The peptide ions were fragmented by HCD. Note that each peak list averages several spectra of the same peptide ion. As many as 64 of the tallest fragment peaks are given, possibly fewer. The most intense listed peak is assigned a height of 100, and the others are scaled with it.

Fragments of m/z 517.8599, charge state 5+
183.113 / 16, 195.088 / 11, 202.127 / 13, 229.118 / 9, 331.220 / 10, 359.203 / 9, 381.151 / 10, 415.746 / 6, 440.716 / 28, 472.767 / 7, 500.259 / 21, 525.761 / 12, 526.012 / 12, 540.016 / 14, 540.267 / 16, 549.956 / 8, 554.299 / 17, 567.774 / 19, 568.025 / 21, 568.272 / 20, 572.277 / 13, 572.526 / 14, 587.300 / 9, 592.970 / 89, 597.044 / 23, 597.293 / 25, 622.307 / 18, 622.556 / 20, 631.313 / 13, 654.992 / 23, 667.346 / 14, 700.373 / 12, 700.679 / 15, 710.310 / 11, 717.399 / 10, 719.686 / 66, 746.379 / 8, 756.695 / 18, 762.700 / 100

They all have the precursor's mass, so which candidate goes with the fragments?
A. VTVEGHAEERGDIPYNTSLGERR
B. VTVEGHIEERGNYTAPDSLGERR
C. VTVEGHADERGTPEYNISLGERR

C, i.e. VTVEGHADERGTPEYNISLGERR. Number of matched b and y ions: 8 for A, 7 for B and 15 for C.

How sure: 99%
Fragment ions: 762.700 -> y20+++, 592.970 -> y15+++, 719.686 -> y19+++, 654.992 -> y17+++, 500.259 -> y4-NH3+, 554.299 -> y9++, 183.113 -> b2-H2O+, 700.679 -> y18+++, 667.346 -> y11++, 631.313 -> y16+++, 700.373 -> y6-NH3+, 195.088 -> int. GH, 717.399 -> y6+, 381.151 -> int. GHAD, 331.220 -> y2+, 229.118 -> int. VE, 359.203 -> y6++, 549.956 -> y14+++, 746.379 -> y13++, 472.767 -> y8++, 415.746 -> y7++